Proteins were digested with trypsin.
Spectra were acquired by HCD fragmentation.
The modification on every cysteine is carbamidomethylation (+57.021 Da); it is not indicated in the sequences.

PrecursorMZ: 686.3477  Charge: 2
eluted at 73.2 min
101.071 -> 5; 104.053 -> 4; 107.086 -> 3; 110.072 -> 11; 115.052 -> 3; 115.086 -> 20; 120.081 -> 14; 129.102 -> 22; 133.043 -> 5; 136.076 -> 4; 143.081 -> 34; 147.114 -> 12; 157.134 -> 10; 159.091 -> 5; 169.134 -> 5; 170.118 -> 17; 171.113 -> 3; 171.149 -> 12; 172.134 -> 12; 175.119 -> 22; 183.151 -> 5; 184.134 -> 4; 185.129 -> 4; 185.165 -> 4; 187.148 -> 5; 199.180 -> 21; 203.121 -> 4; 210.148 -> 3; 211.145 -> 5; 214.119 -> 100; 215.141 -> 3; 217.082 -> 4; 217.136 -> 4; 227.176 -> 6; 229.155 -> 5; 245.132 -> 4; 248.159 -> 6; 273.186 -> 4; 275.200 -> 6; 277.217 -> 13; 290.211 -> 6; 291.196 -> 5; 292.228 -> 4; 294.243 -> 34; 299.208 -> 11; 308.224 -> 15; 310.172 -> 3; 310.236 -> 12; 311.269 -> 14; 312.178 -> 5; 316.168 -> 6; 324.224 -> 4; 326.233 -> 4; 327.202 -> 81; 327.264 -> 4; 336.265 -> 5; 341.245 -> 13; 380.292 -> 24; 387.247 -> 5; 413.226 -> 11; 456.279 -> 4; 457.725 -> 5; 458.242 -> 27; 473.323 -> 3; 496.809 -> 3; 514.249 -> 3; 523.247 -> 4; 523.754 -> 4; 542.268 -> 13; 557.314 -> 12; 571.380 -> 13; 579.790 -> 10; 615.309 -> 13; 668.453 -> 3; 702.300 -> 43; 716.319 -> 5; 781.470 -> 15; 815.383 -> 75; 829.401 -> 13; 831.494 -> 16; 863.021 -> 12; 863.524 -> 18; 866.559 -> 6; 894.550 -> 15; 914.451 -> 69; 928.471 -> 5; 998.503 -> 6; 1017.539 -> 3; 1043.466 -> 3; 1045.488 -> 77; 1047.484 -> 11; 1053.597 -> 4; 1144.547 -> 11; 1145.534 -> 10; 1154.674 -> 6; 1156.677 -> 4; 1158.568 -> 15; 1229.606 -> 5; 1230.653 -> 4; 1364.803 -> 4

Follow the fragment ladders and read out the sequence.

The neutral mass calculated from the precursor m/z 686.3477 and charge 2+ is 1370.681 Da.

y series | from C-terminus | start H2O + H+ (19.018):
y1 175.119: +156.101 = R
y2 312.178: +137.059 = H
y3 413.226: +101.048 = T
y4 542.268: +129.042 = E
y5 702.300: +160.032 = C(+57.02)
y6 815.383: +113.083 = L/I
y7 914.451: +99.068 = V
y8 1045.488: +131.037 = M
y9 1158.568: +113.080 = L/I
y10 1229.606: +71.038 = A
Last y ion to MH+: 142.08 = possibly A + A

b-ion ladder, read starting at the N-terminus, from a single proton (1.007):
b 143.081: +142.074 = possibly A + A
b 214.119: +71.038 = A
b 327.202: +113.083 = L/I
b 458.242: +131.040 = M
b 557.314: +99.072 = V

That gives [gap 142.074]ALMVLCETHR; these steps do not settle the rest. Each L may be isoleucine.

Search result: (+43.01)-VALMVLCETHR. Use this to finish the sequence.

142.074 Da is (+43.01)-V, whose residues add up to 142.074.
Total: 1370.680 Da calculated, 1370.681 Da from the precursor.

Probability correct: 99%
Fragment ions: Imm-M = 104.05 | Imm-H = 110.07 | a_1 = 115.09 | Imm-C(cam) = 133.04 | b_1 = 143.08 | int AL-CO = 157.13 | y_1 = 175.12 | int AL = 185.13 | b_2 = 214.12 | int LM-CO = 217.14 | int LM = 245.13 | a_3 = 299.21 | y_2 = 312.18 | int ALM = 316.17 | b_3 = 327.20 | y_3 = 413.23 | y_7^2 = 457.73 | b_4 = 458.24 | y_8-H2O^2 = 514.25 | y_8^2 = 523.25 | y_8^2 M+1 = 523.75 | y_4 = 542.27 | b_5 = 557.31 | y_9^2 = 579.79 | y_10^2 = 615.31 | y_5 = 702.30 | y_6 = 815.38 | y_7 = 914.45 | y_8 = 1045.49 | y_9 = 1158.57 | y_10 = 1229.61